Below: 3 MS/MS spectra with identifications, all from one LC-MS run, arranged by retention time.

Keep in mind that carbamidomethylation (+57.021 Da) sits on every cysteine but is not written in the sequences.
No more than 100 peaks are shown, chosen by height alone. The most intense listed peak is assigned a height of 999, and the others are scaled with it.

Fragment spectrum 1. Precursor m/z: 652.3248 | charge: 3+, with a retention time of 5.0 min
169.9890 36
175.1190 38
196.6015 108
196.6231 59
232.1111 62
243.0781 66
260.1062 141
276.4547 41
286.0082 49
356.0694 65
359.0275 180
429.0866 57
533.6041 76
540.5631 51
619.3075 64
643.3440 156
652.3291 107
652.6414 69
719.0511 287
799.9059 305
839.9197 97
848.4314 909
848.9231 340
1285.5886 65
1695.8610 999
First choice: VCPPTDKGKDRPPCATR
Assignment confidence: 0.90
Molecular formula: C80H135N27O26S2
Mass error: +0.6 ppm
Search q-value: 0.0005
Protein's organism: Sordaria macrospora
Explained peaks: y1 (175.1190), a2 (232.1111), b2 (260.1062), y14+++ (533.6041), b11-NH3++ (619.3075), y11++ (643.3440), prec+++ (652.3291), y14++ (799.9059), y15-NH3++ (839.9197), y15++ (848.4314), y15 (1695.8610)

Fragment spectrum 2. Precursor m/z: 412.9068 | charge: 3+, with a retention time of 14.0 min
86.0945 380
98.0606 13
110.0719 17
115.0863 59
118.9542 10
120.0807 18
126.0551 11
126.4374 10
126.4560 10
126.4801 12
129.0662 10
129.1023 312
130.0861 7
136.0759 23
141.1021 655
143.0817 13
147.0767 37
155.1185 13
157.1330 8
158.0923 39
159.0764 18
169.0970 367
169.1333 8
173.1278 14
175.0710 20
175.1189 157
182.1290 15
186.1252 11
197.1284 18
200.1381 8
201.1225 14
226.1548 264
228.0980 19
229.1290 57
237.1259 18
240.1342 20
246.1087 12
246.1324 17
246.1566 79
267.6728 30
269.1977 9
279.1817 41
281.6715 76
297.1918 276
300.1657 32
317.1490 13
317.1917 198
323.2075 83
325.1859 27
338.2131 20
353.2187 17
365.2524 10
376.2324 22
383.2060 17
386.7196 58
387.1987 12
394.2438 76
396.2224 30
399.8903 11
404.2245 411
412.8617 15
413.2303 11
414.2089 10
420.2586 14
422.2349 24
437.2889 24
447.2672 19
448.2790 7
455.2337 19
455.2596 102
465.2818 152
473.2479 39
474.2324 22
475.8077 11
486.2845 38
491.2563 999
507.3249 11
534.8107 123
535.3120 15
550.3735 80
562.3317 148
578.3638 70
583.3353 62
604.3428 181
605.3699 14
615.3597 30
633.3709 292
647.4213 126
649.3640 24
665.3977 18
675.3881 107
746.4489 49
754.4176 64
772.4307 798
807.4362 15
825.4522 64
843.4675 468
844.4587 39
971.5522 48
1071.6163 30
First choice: APPKAPALSSAAR
Assignment confidence: 0.99
Molecular formula: C54H93N17O16
Mass error: -0.0 ppm
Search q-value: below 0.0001
Protein's organism: Sordaria macrospora
Explained peaks: imm(L/I) (86.0945), internal AA-CO (115.0863), a2 (141.1021), internal AA (143.0817), internal SS-CO (147.0767), y1-NH3 (158.0923), internal SA (159.0764), b2 (169.0970), internal LS-CO (173.1278), internal SS (175.0710), y1 (175.1189), internal KA (200.1381), internal LS (201.1225), internal PK (226.1548), internal SSA-H2O (228.0980), y2-NH3 (229.1290), y5-H2O++ (237.1259), internal APA (240.1342), internal SSA (246.1087), y5++ (246.1324), y2 (246.1566), b6++ (281.6715), internal PKA (297.1918), y3-NH3 (300.1657), y3 (317.1917), internal PPK (323.2075), internal APAL (353.2187), b4-H2O (376.2324), y8++ (386.7196), y4-NH3 (387.1987), b4 (394.2438), y4 (404.2245), y9++ (422.2349), a5 (437.2889), b5-H2O (447.2672), b5 (465.2818), y5-H2O (473.2479), y5-NH3 (474.2324), y10++ (486.2845), y5 (491.2563), y11++ (534.8107), y11++ isotope (535.3120), b6 (562.3317), internal PKAPAL (578.3638), y12++ (583.3353), y6 (604.3428), b7-H2O (615.3597), b7 (633.3709), b8 (746.4489), y8-H2O (754.4176), y8 (772.4307), y9-H2O (825.4522), y9 (843.4675), y10 (971.5522)

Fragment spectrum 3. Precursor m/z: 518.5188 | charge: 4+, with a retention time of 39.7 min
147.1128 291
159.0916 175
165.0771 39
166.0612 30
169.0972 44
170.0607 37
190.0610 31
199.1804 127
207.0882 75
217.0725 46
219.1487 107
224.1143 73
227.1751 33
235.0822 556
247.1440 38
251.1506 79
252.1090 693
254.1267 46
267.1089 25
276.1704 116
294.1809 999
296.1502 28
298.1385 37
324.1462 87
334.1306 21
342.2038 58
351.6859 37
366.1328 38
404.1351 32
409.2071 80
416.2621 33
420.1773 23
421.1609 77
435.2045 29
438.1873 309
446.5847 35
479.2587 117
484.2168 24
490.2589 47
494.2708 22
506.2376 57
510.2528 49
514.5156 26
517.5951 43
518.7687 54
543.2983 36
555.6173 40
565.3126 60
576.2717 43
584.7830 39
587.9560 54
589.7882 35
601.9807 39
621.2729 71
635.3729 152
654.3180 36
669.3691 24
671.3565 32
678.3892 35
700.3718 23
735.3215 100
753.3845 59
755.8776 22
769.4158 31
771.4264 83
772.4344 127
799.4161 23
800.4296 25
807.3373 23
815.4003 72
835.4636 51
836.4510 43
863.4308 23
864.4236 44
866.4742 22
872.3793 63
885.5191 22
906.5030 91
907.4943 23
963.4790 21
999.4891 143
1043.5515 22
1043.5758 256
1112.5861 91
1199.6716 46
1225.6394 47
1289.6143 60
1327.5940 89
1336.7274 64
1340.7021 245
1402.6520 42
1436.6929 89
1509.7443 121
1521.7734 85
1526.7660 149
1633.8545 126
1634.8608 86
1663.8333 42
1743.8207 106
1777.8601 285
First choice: NHWPAEHADKLHLIDFK
Assignment confidence: 0.99
Molecular formula: C96H139N27O25
Mass error: +1.2 ppm
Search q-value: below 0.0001
Protein's organism: Sordaria macrospora
Explained peaks: y1 (147.1128), imm(W) (159.0916), internal PA (169.0972), internal LI-CO (199.1804), a2 (224.1143), internal LI (227.1751), b2-NH3 (235.0822), internal LH (251.1506), b2 (252.1090), internal EH (267.1089), y2-H2O (276.1704), y2 (294.1809), internal HW-CO (296.1502), internal PAE (298.1385), internal HW (324.1462), internal LID (342.2038), y3 (409.2071), b3-H2O (420.1773), b3-NH3 (421.1609), b3 (438.1873), internal HLID (479.2587), internal WPAE (484.2168), internal DKLH (494.2708), internal PAEHA (506.2376), y5 (635.3729), b6 (735.3215), y6 (772.4344), b7 (872.3793), y7 (885.5191), y10 (1199.6716), y11 (1336.7274), b12 (1436.6929), y14 (1633.8545), y14 isotope (1634.8608), b15 (1777.8601)

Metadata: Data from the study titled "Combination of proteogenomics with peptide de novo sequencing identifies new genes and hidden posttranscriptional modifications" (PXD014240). Sample origin: Sordaria macrospora. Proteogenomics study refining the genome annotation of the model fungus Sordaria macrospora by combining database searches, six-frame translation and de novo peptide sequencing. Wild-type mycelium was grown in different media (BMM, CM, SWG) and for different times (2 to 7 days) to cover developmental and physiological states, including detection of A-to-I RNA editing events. The sample: strain: R19027 (wild type); genotype: wild type; genome: PRJNA391581; material: mycelium; time: 7 days; medium: BMM liquid medium; method: trypsin digestion, pH 8. The sample was digested using trypsin.